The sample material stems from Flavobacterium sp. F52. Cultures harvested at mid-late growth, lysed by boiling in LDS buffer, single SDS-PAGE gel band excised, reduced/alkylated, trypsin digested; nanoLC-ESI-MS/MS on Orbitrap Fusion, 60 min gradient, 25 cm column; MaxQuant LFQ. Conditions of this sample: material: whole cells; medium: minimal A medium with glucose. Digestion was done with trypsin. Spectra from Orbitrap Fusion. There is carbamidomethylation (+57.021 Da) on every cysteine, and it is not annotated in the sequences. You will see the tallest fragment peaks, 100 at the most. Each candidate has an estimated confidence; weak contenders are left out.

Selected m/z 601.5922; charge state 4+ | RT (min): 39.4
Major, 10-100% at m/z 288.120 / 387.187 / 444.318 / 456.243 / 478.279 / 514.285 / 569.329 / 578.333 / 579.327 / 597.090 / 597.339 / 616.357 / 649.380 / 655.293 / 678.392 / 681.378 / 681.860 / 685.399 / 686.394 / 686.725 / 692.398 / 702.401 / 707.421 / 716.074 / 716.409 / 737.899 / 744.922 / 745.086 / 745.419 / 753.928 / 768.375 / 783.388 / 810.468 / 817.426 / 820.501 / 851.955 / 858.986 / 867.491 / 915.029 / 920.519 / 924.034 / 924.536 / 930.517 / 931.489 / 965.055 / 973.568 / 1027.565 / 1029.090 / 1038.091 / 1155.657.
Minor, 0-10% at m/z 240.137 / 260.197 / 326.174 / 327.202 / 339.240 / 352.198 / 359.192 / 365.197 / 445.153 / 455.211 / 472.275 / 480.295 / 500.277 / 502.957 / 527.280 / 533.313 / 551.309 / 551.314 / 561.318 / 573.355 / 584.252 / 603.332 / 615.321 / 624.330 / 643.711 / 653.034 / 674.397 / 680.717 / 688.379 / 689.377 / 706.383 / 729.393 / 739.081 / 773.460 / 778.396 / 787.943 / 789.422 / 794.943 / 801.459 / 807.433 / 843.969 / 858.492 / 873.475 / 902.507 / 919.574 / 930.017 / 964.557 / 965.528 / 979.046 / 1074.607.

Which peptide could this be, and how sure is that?
1. GISAEVINIHTIKPLDEEAILK (firm, 99%)

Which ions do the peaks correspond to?
y2	260.20
y4	444.32
y5	573.36
y6	702.40
y7	817.43
y8	930.52
y9	1027.57
y9²⁺	514.29
y10	1155.66
y10²⁺	578.33
y12²⁺	685.40
y13²⁺	753.93
y13³⁺	502.96
y14²⁺	810.47
y15²⁺	867.49
y16²⁺	924.03
y16³⁺	616.36
y17²⁺	973.57
y17³⁺	649.38
y18²⁺	1038.09
y18³⁺	692.40
y19³⁺	716.07
y20³⁺	745.09
y10-H2O²⁺	569.33
y13-H2O²⁺	744.92
y13-NH3²⁺	745.42
y14-H2O²⁺	801.46
y15-H2O²⁺	858.49
y15-NH3²⁺	858.99
y16-H2O²⁺	915.03
y17-H2O²⁺	964.56
y17-NH3²⁺	965.06
y18-H2O²⁺	1029.09
b3-H2O	240.14
parent-H2O⁴⁺	597.09
parent-NH3⁴⁺	597.34
int SAE	288.12
int VIN	327.20
int IKP	339.24
int IHT	352.20
int SAEV	387.19
int DEEA	445.15
int PLDE	455.21
int EVIN	456.24
int INIH	478.28
int HTIK	480.30
int PLDEE	584.25
int PLDEEA	655.29
y19³⁺ iso1	716.41
y16²⁺ iso1	924.54

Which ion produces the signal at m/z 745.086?
m/z 745.086 corresponds to y20³⁺, i.e. the last 20 residues (SAEVINIHTIKPLDEEAILK), charge 3+.